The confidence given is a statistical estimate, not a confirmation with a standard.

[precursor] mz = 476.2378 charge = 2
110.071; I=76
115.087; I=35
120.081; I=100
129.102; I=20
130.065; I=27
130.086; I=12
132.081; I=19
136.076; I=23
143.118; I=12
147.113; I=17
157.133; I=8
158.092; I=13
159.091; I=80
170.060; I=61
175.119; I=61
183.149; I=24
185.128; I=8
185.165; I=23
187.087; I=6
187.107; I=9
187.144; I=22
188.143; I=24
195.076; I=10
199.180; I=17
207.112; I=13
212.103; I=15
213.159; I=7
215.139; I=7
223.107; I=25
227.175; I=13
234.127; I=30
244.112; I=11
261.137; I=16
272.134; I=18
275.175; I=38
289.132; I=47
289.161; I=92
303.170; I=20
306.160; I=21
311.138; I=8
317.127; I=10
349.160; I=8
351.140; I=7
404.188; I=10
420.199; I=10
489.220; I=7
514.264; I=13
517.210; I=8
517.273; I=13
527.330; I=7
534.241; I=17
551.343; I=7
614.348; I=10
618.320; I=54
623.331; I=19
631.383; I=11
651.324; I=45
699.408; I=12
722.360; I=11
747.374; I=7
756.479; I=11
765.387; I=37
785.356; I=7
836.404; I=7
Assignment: WFTLDNR - 99%
PTMs: none
Molecular formula: C44H62N12O12
Bond coverage: 6 of 6
Stretches of unproven order: none
Peaks accounted for: 120.081 [immonium F], 158.092 [y(1)-NH3], 159.091 [immonium W], 175.119 [y(1)], 272.134 [y(2)-NH3], 289.161 [y(2)], 306.160 [a(2)], 404.188 [y(3)], 517.273 [y(4)], 618.320 [y(5)], 747.374 [y(6)-H2O], 765.387 [y(6)]

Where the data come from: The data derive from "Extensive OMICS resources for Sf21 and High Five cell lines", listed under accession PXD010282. Species in the dataset: Spodoptera frugiperda and Trichoplusia ni. The proteins were cleaved with trypsin. Peaks come from MaxQuant's processed lists, in which most multiply charged fragments are given as 1+.